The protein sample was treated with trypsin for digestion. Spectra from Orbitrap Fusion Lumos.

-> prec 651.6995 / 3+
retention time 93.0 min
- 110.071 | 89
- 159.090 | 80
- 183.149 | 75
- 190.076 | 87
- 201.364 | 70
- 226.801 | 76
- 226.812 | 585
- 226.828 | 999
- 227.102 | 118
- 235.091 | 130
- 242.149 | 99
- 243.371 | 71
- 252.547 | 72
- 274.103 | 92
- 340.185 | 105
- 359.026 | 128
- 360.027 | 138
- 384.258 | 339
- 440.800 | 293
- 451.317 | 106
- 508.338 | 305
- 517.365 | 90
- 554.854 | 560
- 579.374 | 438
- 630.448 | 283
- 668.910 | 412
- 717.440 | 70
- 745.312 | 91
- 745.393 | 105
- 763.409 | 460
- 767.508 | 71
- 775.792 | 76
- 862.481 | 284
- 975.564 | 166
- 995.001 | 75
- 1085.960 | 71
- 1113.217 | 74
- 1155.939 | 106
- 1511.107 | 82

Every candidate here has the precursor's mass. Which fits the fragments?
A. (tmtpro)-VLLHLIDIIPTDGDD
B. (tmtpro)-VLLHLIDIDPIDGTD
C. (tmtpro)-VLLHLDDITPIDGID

The peptide is (tmtpro)-VLLHLIDIDPIDGTD (B).

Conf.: 99%
Ions assigned: 235.09 = y2, 517.37 = b2, 630.45 = b3, 767.51 = b4, 384.26 = b4^2, 440.80 = b5^2, 554.85 = b7^2, 668.91 = b9^2, 717.44 = b10^2, 274.10 = y3-H2O, 110.07 = imm. H